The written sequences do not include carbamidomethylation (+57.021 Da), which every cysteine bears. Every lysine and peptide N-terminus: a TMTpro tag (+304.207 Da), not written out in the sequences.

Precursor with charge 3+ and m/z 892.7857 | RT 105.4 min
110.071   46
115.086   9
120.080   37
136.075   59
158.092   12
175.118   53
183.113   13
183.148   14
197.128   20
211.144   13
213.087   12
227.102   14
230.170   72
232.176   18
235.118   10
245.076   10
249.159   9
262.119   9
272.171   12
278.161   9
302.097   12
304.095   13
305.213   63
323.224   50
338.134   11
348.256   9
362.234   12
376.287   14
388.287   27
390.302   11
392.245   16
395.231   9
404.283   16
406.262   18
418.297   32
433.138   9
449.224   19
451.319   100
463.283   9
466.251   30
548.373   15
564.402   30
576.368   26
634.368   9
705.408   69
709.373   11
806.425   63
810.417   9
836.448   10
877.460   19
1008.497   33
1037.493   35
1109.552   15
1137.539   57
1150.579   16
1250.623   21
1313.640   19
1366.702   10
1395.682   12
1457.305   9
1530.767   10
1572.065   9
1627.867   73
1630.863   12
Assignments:
| m/z | ion |
|---|---|
| 175.118 | y1 |
| 466.251 | y4 |
| 709.373 | y7 |
| 806.425 | y8 |
| 877.460 | y9 |
| 1037.493 | y10 |
| 1150.579 | y11 |
| 1313.640 | y12 |
| 406.262 | b1 |
| 463.283 | b2 |
| 576.368 | b3 |
| 705.408 | b4 |
| 836.448 | b5 |
| 1008.497 | b7 |
| 1137.539 | b8 |
| 1250.623 | b9 |
| 158.092 | y1-NH3 |
| 449.224 | y4-NH3 |
| 548.373 | a3 |
| 1109.552 | a8 |
| 197.128 | int VP |
| 245.076 | int DE |
| 302.097 | int GDE |
| 304.095 | int MGD |
| 433.138 | int EMGD |
| 110.071 | immonium H |
| 136.075 | immonium Y |
| 305.213 | intact tag |
Leading candidate: TGLEMGDELLYLCAPGSVPGHR (confidence 0.99)
Mods: only the fixed ones
Elemental formula: C110[13C]7H187N29[15N]2O36S2
Calculated monoisotopic mass: 2675.3372 Da
Bonds covered: 16 of 21
Observed mass: 2675.335 Da

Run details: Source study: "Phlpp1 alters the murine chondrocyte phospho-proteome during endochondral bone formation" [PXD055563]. Organism of origin: Mus musculus. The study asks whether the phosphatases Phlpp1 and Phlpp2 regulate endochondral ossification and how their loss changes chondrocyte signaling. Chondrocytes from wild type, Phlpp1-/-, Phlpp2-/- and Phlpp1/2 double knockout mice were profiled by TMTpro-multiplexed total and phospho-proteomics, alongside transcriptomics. Experimental condition: material: chondrocytes; extract: total protein (unenriched); fraction: 02. Enzymatic digestion was performed using trypsin. Run on Orbitrap Fusion Lumos.